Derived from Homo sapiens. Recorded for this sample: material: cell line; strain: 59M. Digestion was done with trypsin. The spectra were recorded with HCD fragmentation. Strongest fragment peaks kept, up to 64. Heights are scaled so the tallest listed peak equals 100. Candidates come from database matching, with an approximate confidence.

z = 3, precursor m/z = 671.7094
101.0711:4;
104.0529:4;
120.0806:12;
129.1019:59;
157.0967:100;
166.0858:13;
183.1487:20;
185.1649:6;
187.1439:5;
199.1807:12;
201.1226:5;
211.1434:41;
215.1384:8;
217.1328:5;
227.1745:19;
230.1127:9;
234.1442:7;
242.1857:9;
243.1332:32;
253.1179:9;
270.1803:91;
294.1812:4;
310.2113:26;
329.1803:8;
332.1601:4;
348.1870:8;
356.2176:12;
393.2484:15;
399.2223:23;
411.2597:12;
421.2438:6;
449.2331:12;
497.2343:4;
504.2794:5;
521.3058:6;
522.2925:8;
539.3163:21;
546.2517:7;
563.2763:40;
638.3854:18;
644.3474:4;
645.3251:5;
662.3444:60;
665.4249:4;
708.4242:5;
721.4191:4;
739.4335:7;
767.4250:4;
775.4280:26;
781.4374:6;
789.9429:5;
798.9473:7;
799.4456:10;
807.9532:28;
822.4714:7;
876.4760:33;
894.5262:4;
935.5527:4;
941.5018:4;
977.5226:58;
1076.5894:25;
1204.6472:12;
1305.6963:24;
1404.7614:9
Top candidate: [Carbamyl]-LLEPLVTQVTTLVNTNSK (almost certain, 99%)
PTMs: carbamylation on the N-terminus; Theoretical neutral mass: 2012.1154 Da; Precursor mass error: -4.5 ppm; Backbone bonds with an ion: 15 of 17; Source protein: Catenin alpha-1 (CTNNA1, P35221); Species: Homo sapiens; Precursor neutral mass: 2012.106 Da; Stretches of unproven order: P4-L5, S17-K18
Ions assigned: 101.0711 [imm(Q)] | 129.1019 [a1] | 157.0967 [b1] | 166.0858 [y3-NH3++] | 183.1487 [internal-PL-CO] | 187.1439 [internal-TL-CO] | 201.1226 [internal-VT] | 211.1434 [internal-PL] | 215.1384 [internal-TL] | 230.1127 [internal-TQ] | 234.1442 [y2] | 242.1857 [a2] | 243.1332 [internal-LE] | 270.1803 [b2] | 310.2113 [internal-PLV] | 329.1803 [internal-VTQ] | 348.1870 [y3] | 399.2223 [b3] | 411.2597 [internal-PLVT] | 449.2331 [y4] | 539.3163 [internal-PLVTQ] | 546.2517 [y5-NH3] | 563.2763 [y5] | 638.3854 [internal-PLVTQV] | 662.3444 [y6] | 708.4242 [b6] | 775.4280 [y7] | 798.9473 [y15-H2O++] | 799.4456 [y15-NH3++] | 807.9532 [y15++] | 876.4760 [y8] | 977.5226 [y9] | 1076.5894 [y10] | 1204.6472 [y11] | 1305.6963 [y12] | 1404.7614 [y13]